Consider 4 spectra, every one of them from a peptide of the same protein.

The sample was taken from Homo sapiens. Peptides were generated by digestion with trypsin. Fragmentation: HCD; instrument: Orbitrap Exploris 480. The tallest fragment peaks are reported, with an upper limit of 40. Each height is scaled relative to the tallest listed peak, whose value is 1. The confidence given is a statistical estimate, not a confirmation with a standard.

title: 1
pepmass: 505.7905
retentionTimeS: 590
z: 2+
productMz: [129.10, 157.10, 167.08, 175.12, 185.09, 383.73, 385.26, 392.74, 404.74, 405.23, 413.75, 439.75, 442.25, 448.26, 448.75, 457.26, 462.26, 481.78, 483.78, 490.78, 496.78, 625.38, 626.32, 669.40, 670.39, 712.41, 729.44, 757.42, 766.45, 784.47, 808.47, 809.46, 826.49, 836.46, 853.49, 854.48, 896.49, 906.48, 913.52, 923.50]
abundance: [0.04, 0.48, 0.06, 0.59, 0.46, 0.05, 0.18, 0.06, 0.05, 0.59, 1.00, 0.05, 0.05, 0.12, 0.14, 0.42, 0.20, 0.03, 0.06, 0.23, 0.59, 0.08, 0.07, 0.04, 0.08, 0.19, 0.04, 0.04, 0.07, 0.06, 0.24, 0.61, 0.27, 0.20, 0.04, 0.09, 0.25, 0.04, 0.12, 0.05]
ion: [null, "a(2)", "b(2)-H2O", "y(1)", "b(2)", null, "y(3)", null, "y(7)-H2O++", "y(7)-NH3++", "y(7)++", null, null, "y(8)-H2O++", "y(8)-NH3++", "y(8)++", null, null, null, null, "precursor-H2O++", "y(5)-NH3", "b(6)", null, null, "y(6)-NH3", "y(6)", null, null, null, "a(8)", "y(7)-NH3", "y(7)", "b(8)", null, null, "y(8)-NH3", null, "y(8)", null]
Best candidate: PSPSTRPIR
Confidence: 0.99

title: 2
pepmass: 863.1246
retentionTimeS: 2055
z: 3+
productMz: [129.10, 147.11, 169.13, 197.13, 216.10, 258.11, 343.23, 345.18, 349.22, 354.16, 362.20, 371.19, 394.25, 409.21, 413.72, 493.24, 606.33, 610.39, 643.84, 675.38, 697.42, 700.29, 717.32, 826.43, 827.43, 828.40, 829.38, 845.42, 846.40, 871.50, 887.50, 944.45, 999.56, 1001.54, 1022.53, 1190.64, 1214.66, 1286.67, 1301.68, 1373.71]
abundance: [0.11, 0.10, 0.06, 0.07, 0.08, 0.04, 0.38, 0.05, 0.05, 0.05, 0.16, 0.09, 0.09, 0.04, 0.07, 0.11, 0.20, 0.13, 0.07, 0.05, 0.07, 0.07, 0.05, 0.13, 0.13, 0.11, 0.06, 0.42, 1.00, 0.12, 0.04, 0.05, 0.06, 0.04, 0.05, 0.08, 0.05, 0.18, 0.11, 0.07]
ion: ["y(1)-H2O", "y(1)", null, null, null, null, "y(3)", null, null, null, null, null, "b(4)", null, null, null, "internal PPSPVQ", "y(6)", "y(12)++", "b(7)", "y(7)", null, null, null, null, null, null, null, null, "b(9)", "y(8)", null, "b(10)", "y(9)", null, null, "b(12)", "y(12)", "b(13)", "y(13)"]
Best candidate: KPPAPPSPVQSQSPSTNW[Trp->Kynurenin]SPAVPVK
Confidence: 0.90

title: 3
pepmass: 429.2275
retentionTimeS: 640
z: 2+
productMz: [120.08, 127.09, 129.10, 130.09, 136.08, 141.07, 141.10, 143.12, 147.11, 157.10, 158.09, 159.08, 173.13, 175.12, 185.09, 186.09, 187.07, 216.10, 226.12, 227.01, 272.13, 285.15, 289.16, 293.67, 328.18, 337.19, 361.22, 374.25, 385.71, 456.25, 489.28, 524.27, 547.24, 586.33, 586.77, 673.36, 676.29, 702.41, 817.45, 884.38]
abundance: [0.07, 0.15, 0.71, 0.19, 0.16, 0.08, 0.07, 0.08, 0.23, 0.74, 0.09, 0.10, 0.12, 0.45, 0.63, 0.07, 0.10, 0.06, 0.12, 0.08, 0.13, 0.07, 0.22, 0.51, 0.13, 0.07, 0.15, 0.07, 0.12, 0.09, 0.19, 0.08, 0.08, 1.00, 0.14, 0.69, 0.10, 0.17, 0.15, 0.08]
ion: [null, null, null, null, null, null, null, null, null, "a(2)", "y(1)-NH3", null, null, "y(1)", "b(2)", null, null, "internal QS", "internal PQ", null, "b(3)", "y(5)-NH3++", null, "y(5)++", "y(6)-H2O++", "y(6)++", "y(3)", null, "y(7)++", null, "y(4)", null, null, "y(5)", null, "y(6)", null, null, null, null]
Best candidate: SPSPQSVR
Confidence: 0.99

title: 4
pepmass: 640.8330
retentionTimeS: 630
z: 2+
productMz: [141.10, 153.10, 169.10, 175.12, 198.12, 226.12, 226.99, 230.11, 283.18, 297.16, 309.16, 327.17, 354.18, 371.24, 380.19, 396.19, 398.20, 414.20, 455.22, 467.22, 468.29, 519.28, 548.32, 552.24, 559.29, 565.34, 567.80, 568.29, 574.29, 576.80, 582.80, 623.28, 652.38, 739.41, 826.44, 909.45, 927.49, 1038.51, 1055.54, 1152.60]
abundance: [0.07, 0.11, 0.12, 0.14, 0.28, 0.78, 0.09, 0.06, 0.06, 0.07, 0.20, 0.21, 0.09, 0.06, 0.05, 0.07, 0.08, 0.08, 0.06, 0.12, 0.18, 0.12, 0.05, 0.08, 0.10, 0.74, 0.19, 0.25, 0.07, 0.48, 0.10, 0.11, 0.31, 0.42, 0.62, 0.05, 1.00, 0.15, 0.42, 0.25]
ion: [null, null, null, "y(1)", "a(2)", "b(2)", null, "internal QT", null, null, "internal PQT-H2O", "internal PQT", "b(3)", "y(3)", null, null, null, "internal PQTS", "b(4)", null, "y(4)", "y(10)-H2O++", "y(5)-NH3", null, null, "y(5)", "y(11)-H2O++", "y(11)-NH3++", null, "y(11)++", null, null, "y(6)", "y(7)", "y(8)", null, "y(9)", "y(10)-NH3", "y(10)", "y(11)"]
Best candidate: [Carbamidomethyl]-APQTSSSPPPVR
Confidence: 0.85

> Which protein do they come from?
Serine/arginine repetitive matrix protein 1 (SRRM1, Q8IYB3).

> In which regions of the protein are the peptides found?
APQTSSSPPPVR (690-701), PSPSTRPIR (714-722), SPSPQSVR (738-745), KPPAPPSPVQSQSPSTNWSPAVPVK (763-787).

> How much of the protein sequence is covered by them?
Residues covered: 54; residues in the protein: 904; coverage: 6%.